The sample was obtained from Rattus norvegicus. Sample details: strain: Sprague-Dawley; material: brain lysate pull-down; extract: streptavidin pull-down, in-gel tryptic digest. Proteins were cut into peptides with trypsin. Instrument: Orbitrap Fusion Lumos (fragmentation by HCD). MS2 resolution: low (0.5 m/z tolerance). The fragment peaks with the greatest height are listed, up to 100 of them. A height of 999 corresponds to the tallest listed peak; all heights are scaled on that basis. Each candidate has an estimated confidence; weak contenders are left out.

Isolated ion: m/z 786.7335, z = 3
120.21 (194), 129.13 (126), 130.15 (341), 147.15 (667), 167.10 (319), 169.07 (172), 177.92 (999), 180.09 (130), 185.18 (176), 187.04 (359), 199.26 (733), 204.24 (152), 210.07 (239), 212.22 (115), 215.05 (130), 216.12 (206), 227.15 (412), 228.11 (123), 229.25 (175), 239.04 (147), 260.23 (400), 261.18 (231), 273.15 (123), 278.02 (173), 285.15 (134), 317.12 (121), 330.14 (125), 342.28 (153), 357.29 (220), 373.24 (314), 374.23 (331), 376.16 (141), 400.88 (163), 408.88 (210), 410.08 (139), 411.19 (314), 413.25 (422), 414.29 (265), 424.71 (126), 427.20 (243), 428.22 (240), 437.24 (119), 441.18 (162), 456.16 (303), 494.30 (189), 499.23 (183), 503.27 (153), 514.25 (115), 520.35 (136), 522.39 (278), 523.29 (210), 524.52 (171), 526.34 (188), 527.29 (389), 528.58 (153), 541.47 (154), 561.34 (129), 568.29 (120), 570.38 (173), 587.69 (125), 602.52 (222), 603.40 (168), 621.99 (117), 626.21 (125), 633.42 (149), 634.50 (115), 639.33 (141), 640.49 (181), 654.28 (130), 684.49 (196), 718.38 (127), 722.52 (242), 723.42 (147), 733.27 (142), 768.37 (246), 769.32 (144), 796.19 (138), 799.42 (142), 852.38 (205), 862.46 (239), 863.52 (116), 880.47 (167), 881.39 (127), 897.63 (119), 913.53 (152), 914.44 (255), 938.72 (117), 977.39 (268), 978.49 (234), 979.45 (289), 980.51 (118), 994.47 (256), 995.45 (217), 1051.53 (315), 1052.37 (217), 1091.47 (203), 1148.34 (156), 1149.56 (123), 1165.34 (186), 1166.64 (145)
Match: AKPH[+57.0215]ENFNSDSLVNDIM[+15.9949]LLK
Match probability: 35%
Runners-up: [+57.0215]-AKPHENFNSDSLVNDIM[+15.9949]LLK, 20%; AKPHE[+57.0215]NFNSDSLVNDIM[+15.9949]LLK, 5%; AK[+57.0215]PHENFNSDSLVNDIM[+15.9949]LLK, 5%; other, 35%
Positional isomers that this scan does not fully resolve.
Peak annotations (first sequence):
147.15 → y1
260.23 → y2
373.24 → y3
520.35 → y4
633.42 → y5
862.46 → y7
129.13 → y1-18
120.21 → imm. F